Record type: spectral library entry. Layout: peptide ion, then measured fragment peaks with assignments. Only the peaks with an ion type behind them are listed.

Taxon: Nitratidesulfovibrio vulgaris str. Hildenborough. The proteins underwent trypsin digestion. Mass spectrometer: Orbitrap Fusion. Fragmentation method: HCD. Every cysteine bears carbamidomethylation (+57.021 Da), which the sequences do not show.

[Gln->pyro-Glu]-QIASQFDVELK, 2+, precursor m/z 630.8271
101.071   0.14 "imm(Q)"
120.081   0.16 "imm(F)"
129.103   0.25 "y1-H2O"
130.087   0.18 "y1-NH3"
147.114   0.36 "y1"
197.129   0.28 "a2"
260.198   0.37 "y2"
296.162   0.31 "b3"
365.184   0.16 "b4-H2O"
371.230   0.14 "y3-H2O"
383.193   0.12 "b4"
389.240   0.17 "y3"
488.309   0.22 "y4"
603.338   0.46 "y5"
750.407   1.00 "y6"
861.438   0.32 "y7-NH3"
878.468   0.28 "y7"
965.498   0.33 "y8"
Probability correct: 0.99

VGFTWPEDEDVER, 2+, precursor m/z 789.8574
120.081   0.13 "imm(F)"
159.093   0.07 "imm(W)"
175.119   0.05 "y1"
260.140   0.03 "TW-CO internal"
286.155   0.02 "b3-H2O"
288.136   0.06 "TW internal"
304.166   0.05 "b3"
306.146   0.03 "GFT internal"
387.205   0.07 "b4-H2O"
403.232   0.06 "y3"
405.214   0.04 "b4"
494.716   0.05 "y8++"
573.285   0.05 "b5-H2O"
587.758   0.04 "y9++"
647.305   0.08 "y5"
762.330   0.04 "y6"
891.374   0.04 "y7"
971.400   0.02 "y8-NH3"
988.425   1.00 "y8"
1174.506   0.13 "y9"
1275.542   0.06 "b11"
Probability correct: 0.99